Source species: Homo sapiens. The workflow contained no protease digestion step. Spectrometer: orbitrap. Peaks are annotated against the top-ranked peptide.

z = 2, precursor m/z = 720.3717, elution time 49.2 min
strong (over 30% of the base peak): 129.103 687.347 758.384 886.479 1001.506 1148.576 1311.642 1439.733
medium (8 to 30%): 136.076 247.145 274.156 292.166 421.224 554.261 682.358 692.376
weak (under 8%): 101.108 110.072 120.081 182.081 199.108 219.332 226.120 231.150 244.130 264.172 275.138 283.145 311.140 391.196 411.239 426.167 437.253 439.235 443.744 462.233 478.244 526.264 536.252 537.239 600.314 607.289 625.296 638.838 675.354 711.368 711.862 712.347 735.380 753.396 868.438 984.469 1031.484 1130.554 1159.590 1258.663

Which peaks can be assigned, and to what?
182.081 y1 | 437.253 y3 | 600.314 y4 | 687.347 y5 | 758.384 y6 | 886.479 y7 | 443.744 y7²⁺ | 1001.506 y8 | 1148.576 y9 | 1311.642 y10 | 292.166 b2 | 439.235 b3 | 554.261 b4 | 682.358 b5 | 753.396 b6 | 1159.590 b9 | 1258.663 b10 | 1130.554 y9-H2O | 274.156 b2-H2O | 275.138 b2-NH3 | 421.224 b3-H2O | 536.252 b4-H2O | 537.239 b4-NH3 | 735.380 b6-H2O | 101.108 a1 | 264.172 a2 | 411.239 a3 | 526.264 a4 | 711.368 prec-H2O²⁺ | 711.862 prec-NH3²⁺ | 1439.733 prec | 244.130 internal DK | 283.145 internal YF-CO | 311.140 internal YF | 391.196 internal FDK | 426.167 internal YFD | 462.233 internal FDKA | 478.244 internal ASYR | 120.081 imm(F) | 136.076 imm(Y)

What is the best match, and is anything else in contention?
1. KYFDKASYRVY (high)